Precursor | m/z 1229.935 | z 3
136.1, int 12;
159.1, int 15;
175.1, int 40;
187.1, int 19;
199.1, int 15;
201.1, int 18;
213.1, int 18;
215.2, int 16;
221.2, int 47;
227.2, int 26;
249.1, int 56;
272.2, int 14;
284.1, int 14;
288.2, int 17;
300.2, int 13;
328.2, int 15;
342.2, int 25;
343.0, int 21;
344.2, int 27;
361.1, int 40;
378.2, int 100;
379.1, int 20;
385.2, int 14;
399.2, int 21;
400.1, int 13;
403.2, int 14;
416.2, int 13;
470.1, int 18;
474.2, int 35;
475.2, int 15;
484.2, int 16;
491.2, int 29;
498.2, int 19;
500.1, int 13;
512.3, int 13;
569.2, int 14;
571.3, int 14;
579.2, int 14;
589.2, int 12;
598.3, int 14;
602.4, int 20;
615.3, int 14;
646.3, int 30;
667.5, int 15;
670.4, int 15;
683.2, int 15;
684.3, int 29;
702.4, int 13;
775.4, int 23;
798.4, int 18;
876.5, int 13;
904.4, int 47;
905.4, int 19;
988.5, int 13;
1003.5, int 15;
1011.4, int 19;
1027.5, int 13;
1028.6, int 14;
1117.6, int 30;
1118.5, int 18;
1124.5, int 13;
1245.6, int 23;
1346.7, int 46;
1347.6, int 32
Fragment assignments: 175.1 -> y1, 361.1 -> y2, 474.2 -> y3, 589.2 -> y4, 646.3 -> y5, 775.4 -> y6, 904.4 -> y7, 1003.5 -> y8, 1117.6 -> y9, 1245.6 -> y10, 1346.7 -> y11, 249.1 -> b2, 378.2 -> b3, 491.2 -> b4, 988.5 -> b9, 221.2 -> a2, 571.3 -> y4-H2O or b5-NH3, 159.1 -> imm W, 379.1 -> b3 13C, 475.2 -> y3 13C, 905.4 -> y7 13C, 1118.5 -> y9 13C, 1347.6 -> y11 13C
Candidate: TFEIPEDGVADIVDIDTGEVLLTQNVEEGDIWR 0.90
Molecular formula: C162H251N39O59; Calculated monoisotopic mass: 3686.7839 Da; Explained intensity: 52%; Cleavages seen: 15 of 32; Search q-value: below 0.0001; Source protein: Isocitrate dehydrogenase [NADP] (MSMEG_1654, A0QSZ3); Residues whose order the peaks leave open: T1-F2, P5-V9, A10-L22

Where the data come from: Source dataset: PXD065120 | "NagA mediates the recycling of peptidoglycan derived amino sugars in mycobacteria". Taxon: Mycolicibacterium smegmatis. Experimental condition: material: whole cells; medium: Middlebrook 7H9; time: mid-exponential phase (OD600 0.8); genotype: nagA deletion mutant. Protease for the digest: trypsin. Acquired on Orbitrap Fusion. Expect fragment mass errors of up to 0.5 m/z.